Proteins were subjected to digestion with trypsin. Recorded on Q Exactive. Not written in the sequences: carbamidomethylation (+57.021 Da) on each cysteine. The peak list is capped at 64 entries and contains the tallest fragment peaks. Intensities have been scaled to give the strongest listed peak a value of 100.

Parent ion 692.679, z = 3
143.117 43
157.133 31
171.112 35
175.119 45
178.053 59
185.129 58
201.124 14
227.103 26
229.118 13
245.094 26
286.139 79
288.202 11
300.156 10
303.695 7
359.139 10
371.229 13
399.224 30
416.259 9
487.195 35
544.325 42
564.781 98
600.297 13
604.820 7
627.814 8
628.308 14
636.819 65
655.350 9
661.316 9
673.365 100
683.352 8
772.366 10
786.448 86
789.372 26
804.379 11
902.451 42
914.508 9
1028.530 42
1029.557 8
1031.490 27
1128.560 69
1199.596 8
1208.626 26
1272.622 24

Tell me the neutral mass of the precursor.
In daltons, 2075.015, from (m/z − 1.00728) × 3.

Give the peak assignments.
y1: 175.12
y2: 288.20
y3: 416.26
y4: 544.33
y5: 673.37
y6: 786.45
y7: 914.51
y8: 1028.53
y10: 1272.62
y10^2: 636.82
b2: 171.11
b3: 286.14
b4: 399.22
b7: 804.38
y5-H2O: 655.35
y10-CH4SO^2: 604.82
y10-H2O^2: 627.81
y10-NH3^2: 628.31
a2: 143.12
a4: 371.23
internal-DL-CO: 201.12
internal-DL: 229.12
internal-PM[Oxidation]: 245.09
internal-ADL: 300.16
internal-PM[Oxidation]N: 359.14
internal-NQPM[Oxidation]: 487.20

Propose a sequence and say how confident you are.
VADLYNQPM[Oxidation]NQIEQQLR
ID confidence: 99%

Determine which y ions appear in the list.
y1, y2, y3, y4, y5, y6, y7, y8 and y10.

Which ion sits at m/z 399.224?
m/z 399.224 represents b4, namely the first 4 residues (VADL), charge 1+.